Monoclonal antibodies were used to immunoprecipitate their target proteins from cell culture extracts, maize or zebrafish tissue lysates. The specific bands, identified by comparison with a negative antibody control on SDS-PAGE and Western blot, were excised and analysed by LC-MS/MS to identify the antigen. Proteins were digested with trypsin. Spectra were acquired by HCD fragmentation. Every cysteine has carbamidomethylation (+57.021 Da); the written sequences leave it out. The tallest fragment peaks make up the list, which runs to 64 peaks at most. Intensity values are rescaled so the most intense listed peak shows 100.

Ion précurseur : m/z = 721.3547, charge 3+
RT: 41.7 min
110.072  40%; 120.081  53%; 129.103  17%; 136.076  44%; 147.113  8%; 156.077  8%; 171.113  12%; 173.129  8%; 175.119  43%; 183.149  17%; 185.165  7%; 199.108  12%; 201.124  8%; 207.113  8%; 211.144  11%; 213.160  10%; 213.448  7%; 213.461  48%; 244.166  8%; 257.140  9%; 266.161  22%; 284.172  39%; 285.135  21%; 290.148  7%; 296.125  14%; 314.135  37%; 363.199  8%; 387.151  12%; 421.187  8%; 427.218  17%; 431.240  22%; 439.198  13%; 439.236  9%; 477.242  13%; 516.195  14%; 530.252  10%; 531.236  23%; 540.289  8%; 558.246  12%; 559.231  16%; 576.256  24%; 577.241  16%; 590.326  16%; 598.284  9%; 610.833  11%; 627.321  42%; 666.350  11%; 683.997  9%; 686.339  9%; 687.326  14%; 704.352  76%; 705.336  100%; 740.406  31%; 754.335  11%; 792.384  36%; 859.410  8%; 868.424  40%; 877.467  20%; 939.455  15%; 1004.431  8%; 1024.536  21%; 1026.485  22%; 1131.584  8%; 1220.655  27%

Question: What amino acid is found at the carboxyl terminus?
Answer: It is arginine (R).

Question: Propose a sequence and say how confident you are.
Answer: LPTDPSSDEPVFHISHIDR
Estimated confidence: secure
Could also be: -

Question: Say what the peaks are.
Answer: 110.072 -> imm H, 120.081 -> imm F, 175.119 -> y1, 183.149 -> a2, 211.144 -> b2, 290.148 -> y2, 296.125 -> int PTD-H2O, 314.135 -> int PTD, 387.151 -> int DPSS, 427.218 -> b4, 439.236 -> y7++, 516.195 -> int PSSDE, 540.289 -> y4, 610.833 -> y10++, 627.321 -> y5, 666.350 -> y11-H2O++, 740.406 -> y6, 868.424 -> y15++, 877.467 -> y7, 1024.536 -> y8, 1220.655 -> y10